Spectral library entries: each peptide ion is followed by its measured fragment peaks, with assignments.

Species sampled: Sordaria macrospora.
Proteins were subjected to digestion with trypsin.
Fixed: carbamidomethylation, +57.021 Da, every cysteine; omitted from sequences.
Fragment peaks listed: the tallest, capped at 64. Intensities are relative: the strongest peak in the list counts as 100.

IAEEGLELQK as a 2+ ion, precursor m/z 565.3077
  84.045 <7> [imm(E-H2O)]
  84.081 <5> [imm(K-NH3)]
  86.097 <100> [imm(L/I)]
  88.039 <2>
  101.071 <4> [imm(Q)]
  102.055 <8> [imm(E)]
  110.071 <3>
  120.081 <6>
  129.102 <8> [y1-H2O]
  130.086 <6> [y1-NH3]
  134.044 <4>
  136.076 <14>
  147.113 <11> [y1]
  157.133 <39> [a2]
  171.113 <3> [GL internal]
  173.091 <4> [AE-CO internal]
  173.129 <2>
  183.112 <6>
  185.128 <38> [b2]
  185.165 <2>
  187.144 <6>
  196.609 <3>
  199.180 <5>
  201.087 <9> [AE internal]
  201.123 <6>
  203.103 <2>
  215.139 <3> [LE-CO internal]
  231.098 <3> [EE-CO internal]
  235.144 <3>
  240.135 <2>
  241.081 <3> [EE-H2O internal]
  242.149 <4> [LQ internal]
  243.133 <3> [LE internal]
  245.076 <8>
  257.161 <3> [y2-H2O]
  258.144 <7> [y2-NH3]
  259.093 <3> [EE internal]
  275.171 <7> [y2]
  284.161 <5>
  300.154 <5> [EGL internal]
  302.100 <2>
  314.171 <5> [b3]
  330.129 <3> [AEE internal]
  369.177 <4>
  383.192 <5>
  388.255 <13> [y3]
  411.186 <6>
  459.226 <4>
  499.285 <2> [y4-H2O]
  517.295 <12> [y4]
  540.226 <4>
  629.276 <2>
  630.380 <3> [y5]
  687.404 <25> [y6]
  691.344 <2>
  729.381 <6>
  742.354 <2> [b7]
  798.433 <5> [y7-H2O]
  816.449 <19> [y7]
  903.450 <3>
  917.446 <2>
  927.485 <8> [y8-H2O]
  945.485 <26> [y8]
  1016.522 <25> [y9]
Confidence in the match: near certain, 99%

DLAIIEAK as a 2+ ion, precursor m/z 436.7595
  70.065 <9>
  72.082 <19>
  74.060 <1>
  84.045 <2> [imm(E-H2O)]
  84.081 <3> [imm(K-NH3)]
  86.097 <50> [imm(L/I)]
  88.040 <3> [a1]
  98.985 <4>
  102.055 <1> [imm(E)]
  110.072 <3>
  120.081 <8>
  129.102 <8> [y1-H2O]
  130.086 <3> [y1-NH3]
  136.076 <2>
  141.102 <3>
  147.113 <7> [y1]
  157.134 <6> [LA-CO internal]
  173.128 <2>
  175.119 <4>
  183.113 <6>
  185.129 <8> [LA internal]
  185.165 <16>
  187.107 <2>
  199.181 <3> [II-CO internal]
  200.140 <2> [y2-H2O]
  201.123 <100> [a2]
  210.951 <1>
  213.159 <6>
  215.140 <3> [IE-CO internal]
  218.149 <16> [y2]
  227.139 <3>
  227.176 <3> [II internal]
  229.118 <29> [b2]
  243.134 <5> [IE internal]
  246.180 <1>
  282.181 <1>
  298.211 <4> [LAI internal]
  300.155 <9> [b3]
  301.186 <2>
  314.171 <4> [IEA internal]
  329.181 <9> [y3-H2O]
  347.196 <8> [y3]
  356.219 <1> [IIE internal]
  385.208 <3>
  427.255 <5> [AIIE internal]
  459.254 <1>
  460.279 <21> [y4]
  573.362 <12> [y5]
  630.383 <1>
  644.397 <28> [y6]
  660.405 <15>
Confidence in the match: near certain, 99%